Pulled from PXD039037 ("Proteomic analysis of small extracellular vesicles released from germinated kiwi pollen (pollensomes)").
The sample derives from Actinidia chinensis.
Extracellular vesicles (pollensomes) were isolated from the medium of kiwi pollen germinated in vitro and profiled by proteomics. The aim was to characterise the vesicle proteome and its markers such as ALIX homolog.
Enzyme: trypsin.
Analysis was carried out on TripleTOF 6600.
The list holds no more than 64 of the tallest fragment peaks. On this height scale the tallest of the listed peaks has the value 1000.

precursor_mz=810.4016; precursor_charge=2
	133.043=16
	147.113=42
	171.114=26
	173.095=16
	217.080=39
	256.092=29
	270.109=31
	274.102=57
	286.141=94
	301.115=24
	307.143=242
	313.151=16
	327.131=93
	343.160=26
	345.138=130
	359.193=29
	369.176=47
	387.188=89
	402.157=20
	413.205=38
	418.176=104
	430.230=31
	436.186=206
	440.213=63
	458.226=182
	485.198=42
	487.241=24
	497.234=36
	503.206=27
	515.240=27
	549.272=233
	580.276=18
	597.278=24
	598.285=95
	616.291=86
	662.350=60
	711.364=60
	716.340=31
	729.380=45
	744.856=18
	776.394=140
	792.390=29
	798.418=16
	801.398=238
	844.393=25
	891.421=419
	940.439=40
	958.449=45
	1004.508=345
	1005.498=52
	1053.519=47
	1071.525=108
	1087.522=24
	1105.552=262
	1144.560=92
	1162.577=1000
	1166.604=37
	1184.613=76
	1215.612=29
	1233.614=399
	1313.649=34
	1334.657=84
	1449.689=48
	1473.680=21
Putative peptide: IGDTAGTIDNIIEC[Carbamidomethyl]K
P(correct): 99%
Also possible: none close
Modifications: carbamidomethylation on C14
Calculated monoisotopic mass: 1618.7872 Da
Explained intensity: 92%
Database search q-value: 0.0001
Neutral mass: 1618.789 Da
Residues the ladder does not order: I1-G2
Peak assignments:
	133.043=16 immonium C(cam)
	147.113=42 y1
	171.114=26 b2
	173.095=16 ?
	217.080=39 internal DT
	256.092=29 internal GDT-H2O
	270.109=31 ?
	274.102=57 internal GDT
	286.141=94 b3
	301.115=24 ?
	307.143=242 y2
	313.151=16 ?
	327.131=93 ?
	343.160=26 internal IDN
	345.138=130 internal GDTA
	359.193=29 a4
	369.176=47 b4-H2O
	387.188=89 b4
	402.157=20 ?
	413.205=38 ?
	418.176=104 y3-H2O
	430.230=31 a5
	436.186=206 y3
	440.213=63 b5-H2O
	458.226=182 b5
	485.198=42 ?
	487.241=24 ?
	497.234=36 b6-H2O
	503.206=27 ?
	515.240=27 b6
	549.272=233 y4
	580.276=18 ?
	597.278=24 ?
	598.285=95 b7-H2O
	616.291=86 b7
	662.350=60 y5
	711.364=60 b8-H2O
	716.340=31 y13-H2O²⁺
	729.380=45 b8
	744.856=18 y14-H2O²⁺
	776.394=140 y6
	792.390=29 ?
	798.418=16 ?
	801.398=238 parent-H2O²⁺
	844.393=25 b9
	891.421=419 y7
	940.439=40 b10-H2O
	958.449=45 b10
	1004.508=345 y8
	1005.498=52 ?
	1053.519=47 b11-H2O
	1071.525=108 b11
	1087.522=24 ?
	1105.552=262 y9
	1144.560=92 y10-H2O
	1162.577=1000 y10
	1166.604=37 b12-H2O
	1184.613=76 b12
	1215.612=29 y11-H2O
	1233.614=399 y11
	1313.649=34 b13
	1334.657=84 y12
	1449.689=48 y13
	1473.680=21 b14